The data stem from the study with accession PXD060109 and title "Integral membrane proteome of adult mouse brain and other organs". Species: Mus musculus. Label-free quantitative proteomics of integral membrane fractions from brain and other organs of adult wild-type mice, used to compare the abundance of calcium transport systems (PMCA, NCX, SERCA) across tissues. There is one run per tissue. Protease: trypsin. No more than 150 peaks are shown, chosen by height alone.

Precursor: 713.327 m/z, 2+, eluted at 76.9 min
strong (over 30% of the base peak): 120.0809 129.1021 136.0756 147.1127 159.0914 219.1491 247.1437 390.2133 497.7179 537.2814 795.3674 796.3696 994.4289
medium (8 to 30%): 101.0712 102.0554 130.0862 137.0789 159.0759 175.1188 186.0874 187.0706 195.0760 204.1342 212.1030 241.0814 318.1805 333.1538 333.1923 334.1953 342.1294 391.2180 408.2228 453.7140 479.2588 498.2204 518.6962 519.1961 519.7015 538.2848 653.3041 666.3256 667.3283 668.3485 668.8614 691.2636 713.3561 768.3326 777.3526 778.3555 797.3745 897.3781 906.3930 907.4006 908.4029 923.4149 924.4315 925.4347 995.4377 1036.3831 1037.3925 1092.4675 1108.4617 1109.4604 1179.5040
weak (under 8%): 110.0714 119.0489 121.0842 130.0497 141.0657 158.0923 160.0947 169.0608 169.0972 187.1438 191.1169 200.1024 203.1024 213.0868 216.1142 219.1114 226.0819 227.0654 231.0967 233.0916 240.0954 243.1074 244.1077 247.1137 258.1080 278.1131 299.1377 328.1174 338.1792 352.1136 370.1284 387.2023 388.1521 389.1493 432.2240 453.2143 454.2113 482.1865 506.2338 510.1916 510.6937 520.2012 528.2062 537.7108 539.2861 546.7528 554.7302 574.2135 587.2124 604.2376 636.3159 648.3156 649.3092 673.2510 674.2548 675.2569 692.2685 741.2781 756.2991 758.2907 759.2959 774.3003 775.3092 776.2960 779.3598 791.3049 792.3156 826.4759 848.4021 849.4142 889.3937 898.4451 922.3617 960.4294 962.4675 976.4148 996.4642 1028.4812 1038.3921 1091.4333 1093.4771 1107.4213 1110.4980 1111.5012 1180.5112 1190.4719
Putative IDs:
1) VFANPEDC[+71.0371]AGFGK (fairly confident)
Chemical formula: C63H92N16O20S | Monoisotopic mass: 1424.6395 Da | From protein: Microsomal glutathione S-transferase 1 (Mgst1, Q91VS7) | Protein positions: 43-55 | Stretches of unproven order: V1-F2, G10-F11
Peak assignments: 102.06 immonium E, 120.08 immonium F, 121.08 immonium F isotope, 129.10 y(1)-H2O, 130.09 y(1)-NH3, 147.11 y(1), 204.13 y(2), 219.15 a(2), 247.14 b(2), 318.18 b(3), 333.15 FAN internal, 333.19 y(3)-H2O, 334.20 y(3)-H2O isotope, 342.13 PED internal, 390.21 y(4)-H2O, 391.22 y(4)-H2O isotope, 408.22 y(4), 432.22 b(4), 479.26 y(5), 497.72 y(9)++, 498.22 y(9)++ isotope, 587.21 PEDC[+71.0371]A internal, 653.30 y(6), 768.33 y(7), 897.38 y(8), 976.41 y(9)-H2O, 994.43 y(9), 995.44 y(9) isotope, 1091.43 y(10)-NH3, 1108.46 y(10), 1109.46 y(10) isotope, 1179.50 y(11), 1180.51 y(11) isotope